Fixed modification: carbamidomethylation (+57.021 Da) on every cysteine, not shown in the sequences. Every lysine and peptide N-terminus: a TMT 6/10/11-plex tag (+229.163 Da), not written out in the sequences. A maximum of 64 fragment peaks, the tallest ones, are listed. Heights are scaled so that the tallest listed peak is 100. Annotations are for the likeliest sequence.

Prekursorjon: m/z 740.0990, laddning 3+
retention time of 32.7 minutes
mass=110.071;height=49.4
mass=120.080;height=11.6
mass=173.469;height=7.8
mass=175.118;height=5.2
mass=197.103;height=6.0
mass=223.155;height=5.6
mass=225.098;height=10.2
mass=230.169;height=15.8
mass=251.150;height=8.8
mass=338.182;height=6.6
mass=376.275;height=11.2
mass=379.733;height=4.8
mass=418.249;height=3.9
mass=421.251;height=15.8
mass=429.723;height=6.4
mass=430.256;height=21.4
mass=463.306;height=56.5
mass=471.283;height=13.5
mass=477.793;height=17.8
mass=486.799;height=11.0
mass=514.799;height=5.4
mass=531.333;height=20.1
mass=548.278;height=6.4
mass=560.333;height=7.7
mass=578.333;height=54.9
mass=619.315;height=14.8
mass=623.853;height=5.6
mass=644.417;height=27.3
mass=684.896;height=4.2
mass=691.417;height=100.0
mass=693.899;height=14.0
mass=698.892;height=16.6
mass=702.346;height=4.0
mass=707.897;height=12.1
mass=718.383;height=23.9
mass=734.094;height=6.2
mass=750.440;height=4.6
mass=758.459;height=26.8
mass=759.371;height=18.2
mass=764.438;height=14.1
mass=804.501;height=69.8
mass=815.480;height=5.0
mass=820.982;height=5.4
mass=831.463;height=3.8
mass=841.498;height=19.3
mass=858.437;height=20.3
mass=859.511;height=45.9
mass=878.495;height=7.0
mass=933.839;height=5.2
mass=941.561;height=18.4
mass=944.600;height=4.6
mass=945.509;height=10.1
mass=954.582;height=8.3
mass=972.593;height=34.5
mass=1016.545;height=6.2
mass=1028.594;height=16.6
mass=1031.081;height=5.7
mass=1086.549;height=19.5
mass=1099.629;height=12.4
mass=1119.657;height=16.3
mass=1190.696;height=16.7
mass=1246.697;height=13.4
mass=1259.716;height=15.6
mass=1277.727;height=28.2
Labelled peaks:
m/z 110.07: immonium H
m/z 120.08: immonium F
m/z 197.10: internal SH-CO
m/z 223.16: y2-H2O 2+
m/z 225.10: internal SH
m/z 230.17: intact tag
m/z 251.15: internal HL
m/z 338.18: internal SHL
m/z 376.28: y1
m/z 418.25: b2
m/z 463.31: y2
m/z 471.28: y6 2+
m/z 514.80: y7 2+
m/z 531.33: b3
m/z 578.33: y3
m/z 623.85: y9 2+
m/z 644.42: b4
m/z 691.42: y4
m/z 698.89: b11-H2O 2+
m/z 707.90: b11 2+
m/z 734.09: p-H2O 3+
m/z 758.46: b5
m/z 764.44: b12 2+
m/z 804.50: y5
m/z 820.98: b13 2+
m/z 841.50: b6-H2O
m/z 859.51: b6
m/z 878.50: b14 2+
m/z 941.56: y6
m/z 944.60: a7
m/z 954.58: b7-H2O
m/z 972.59: b7
m/z 1028.59: y7
m/z 1099.63: y8
m/z 1119.66: b8
m/z 1190.70: b9
m/z 1246.70: y9
m/z 1259.72: b10-H2O
m/z 1277.73: b10
Call: STLINTIFASHLIDSK (99%)
PTMs: only the fixed ones; Cleavages seen: 14 of 15; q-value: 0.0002; Protein: Putative GTP binding protein (CTHT_0001700, G0RZ49); Organism: Chaetomium thermophilum; Residues the ladder does not order: S1-T2

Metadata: Source organism: Thermochaetoides thermophila. Recorded for this sample: strain: CGMCC 3.17990; material: mycelium; medium: CCM medium; time: 3 days growth; temperature: 30, 50 and 55 °C mixed in one TMT set; fraction: 10. The proteins had been digested by trypsin. Fragmentation was carried out by HCD, with Q Exactive Plus as the instrument.